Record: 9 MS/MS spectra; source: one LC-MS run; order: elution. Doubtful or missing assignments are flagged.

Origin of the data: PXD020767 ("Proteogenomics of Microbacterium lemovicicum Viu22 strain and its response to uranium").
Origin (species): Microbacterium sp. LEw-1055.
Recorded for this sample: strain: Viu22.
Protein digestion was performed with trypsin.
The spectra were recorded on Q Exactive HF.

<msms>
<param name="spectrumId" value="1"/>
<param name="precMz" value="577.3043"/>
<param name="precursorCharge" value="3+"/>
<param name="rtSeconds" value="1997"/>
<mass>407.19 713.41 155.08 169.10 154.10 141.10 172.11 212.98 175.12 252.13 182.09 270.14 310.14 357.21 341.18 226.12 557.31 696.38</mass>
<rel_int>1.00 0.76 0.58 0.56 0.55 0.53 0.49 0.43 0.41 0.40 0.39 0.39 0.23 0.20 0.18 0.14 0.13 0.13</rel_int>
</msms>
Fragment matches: none
Proposed peptide: unidentified

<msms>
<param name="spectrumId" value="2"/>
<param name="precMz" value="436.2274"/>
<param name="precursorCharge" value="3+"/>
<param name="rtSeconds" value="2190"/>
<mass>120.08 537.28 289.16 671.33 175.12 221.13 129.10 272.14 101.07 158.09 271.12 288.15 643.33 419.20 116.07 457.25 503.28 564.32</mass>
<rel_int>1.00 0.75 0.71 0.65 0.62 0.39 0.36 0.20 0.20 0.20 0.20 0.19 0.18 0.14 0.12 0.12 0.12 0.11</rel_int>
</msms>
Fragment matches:
y1 175.12
y3 289.16
y5 537.28
b2 288.15
b6 671.33
y1-17 158.09
y3-17 272.14
y4-17 419.20
b2-17 271.12
a6 643.33
immonium Q 101.07
immonium F 120.08
Proposed peptide: MRPTQGVTFGGR
Estimated confidence: good, 90%
Error: -0.6 ppm

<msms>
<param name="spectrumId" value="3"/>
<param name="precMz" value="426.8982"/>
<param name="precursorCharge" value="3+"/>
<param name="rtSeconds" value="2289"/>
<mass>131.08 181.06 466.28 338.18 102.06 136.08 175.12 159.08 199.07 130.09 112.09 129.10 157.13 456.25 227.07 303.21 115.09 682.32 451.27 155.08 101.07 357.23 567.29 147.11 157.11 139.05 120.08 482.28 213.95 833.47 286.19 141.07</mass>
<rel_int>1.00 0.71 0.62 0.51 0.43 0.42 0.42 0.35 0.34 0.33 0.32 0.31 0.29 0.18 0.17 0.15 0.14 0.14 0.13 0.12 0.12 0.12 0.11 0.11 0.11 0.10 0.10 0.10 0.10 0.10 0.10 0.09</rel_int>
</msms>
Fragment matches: none
Proposed peptide: no reliable match

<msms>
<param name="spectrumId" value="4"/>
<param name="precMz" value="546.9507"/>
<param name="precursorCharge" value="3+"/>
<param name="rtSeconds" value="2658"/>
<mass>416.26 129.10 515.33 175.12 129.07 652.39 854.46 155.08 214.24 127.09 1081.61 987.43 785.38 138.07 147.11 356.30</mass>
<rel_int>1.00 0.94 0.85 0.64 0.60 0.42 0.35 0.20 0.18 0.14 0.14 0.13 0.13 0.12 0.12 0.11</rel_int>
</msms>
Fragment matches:
y1 175.12
y4 416.26
y5 515.33
y6 652.39
y8 854.46
b2 129.07
b9 785.38
Proposed peptide: GAADDKAGVMAHVAAVR
Estimated confidence: good, 90%
Error: -0.3 ppm

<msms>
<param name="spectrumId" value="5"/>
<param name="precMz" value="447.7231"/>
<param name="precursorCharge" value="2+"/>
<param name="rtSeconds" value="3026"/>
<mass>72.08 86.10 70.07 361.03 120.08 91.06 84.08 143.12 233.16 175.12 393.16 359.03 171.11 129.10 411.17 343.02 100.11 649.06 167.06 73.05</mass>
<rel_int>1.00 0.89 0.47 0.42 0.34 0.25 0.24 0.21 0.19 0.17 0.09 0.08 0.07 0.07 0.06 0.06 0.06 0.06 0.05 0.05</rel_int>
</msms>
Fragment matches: none
Proposed peptide: none found

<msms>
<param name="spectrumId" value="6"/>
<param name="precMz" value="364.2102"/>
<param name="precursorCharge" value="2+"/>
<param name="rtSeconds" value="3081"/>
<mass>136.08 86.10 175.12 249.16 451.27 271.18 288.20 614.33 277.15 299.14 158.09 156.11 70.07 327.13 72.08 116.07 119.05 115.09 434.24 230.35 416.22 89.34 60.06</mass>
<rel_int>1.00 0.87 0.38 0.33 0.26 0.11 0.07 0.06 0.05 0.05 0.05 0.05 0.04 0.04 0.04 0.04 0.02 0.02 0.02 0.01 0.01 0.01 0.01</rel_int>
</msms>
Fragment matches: none
Proposed peptide: no confident match

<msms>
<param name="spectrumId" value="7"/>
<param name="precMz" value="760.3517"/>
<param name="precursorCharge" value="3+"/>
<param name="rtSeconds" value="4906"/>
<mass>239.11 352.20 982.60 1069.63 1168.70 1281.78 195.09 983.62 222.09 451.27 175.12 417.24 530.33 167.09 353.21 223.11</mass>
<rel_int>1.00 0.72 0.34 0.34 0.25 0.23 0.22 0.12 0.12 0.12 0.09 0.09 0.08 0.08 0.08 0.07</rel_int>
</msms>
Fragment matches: none
Proposed peptide: no confident match

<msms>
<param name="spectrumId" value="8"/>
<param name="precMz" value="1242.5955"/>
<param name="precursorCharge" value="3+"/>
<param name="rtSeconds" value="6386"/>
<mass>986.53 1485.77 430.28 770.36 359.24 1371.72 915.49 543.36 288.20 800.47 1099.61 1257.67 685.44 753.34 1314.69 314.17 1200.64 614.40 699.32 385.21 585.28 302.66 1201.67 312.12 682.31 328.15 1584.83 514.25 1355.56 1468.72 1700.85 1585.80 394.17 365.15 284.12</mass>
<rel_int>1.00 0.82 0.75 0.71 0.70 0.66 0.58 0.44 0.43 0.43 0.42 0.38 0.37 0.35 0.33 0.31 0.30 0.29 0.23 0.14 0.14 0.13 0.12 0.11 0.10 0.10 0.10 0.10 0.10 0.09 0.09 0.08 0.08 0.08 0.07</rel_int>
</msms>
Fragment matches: none
Proposed peptide: unidentified

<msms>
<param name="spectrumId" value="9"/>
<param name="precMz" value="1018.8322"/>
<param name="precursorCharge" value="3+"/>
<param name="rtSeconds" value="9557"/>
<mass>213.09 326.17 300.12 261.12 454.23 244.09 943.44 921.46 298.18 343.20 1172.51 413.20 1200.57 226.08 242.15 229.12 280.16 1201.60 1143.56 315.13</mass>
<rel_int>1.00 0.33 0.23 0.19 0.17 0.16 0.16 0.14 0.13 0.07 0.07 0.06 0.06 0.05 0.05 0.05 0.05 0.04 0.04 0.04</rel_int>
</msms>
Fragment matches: none
Proposed peptide: not identified